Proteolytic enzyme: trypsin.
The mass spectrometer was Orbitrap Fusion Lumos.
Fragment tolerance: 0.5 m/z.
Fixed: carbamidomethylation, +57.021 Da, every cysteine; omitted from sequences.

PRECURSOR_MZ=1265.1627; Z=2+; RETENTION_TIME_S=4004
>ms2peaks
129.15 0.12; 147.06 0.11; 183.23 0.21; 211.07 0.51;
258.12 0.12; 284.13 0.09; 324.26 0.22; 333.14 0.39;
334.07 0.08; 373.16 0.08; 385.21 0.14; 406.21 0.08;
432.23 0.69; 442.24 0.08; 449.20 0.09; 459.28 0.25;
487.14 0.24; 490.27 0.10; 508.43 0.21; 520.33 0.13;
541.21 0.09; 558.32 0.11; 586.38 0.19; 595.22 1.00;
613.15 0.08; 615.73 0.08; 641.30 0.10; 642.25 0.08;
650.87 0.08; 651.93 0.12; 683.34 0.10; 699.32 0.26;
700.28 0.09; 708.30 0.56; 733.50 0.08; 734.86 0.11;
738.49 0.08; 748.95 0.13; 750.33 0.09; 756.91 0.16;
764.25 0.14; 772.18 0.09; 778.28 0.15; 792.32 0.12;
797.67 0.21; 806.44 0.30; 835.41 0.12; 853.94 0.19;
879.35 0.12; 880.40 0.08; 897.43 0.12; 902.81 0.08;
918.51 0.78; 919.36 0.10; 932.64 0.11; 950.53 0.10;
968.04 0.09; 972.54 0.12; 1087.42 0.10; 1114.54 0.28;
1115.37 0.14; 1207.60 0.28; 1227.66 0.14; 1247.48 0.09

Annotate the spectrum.
  147.06 y1
  333.14 y3
  432.23 y4
  595.22 y5
  708.30 y6
  918.51 y8
  1114.54 y10
  1227.66 y11
  1207.60 y23^2+
  284.13 b3
  385.21 b4
  442.24 b5
  641.30 b7
  778.28 b8
  879.35 b9
  1087.42 b11
  651.93 b13^2+
  756.91 b15^2+
  806.44 b16^2+
  258.12 y2-18
  613.15 a7
  750.33 a8
  880.40 b9 isotope
  919.36 y8 isotope
  1115.37 y10 isotope

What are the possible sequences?
* DPATGQAHTAHTNLPVPLIYVGEK 99%

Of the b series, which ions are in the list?
b3, b4, b5, b7, b8, b9, b11, b13, b15 and b16.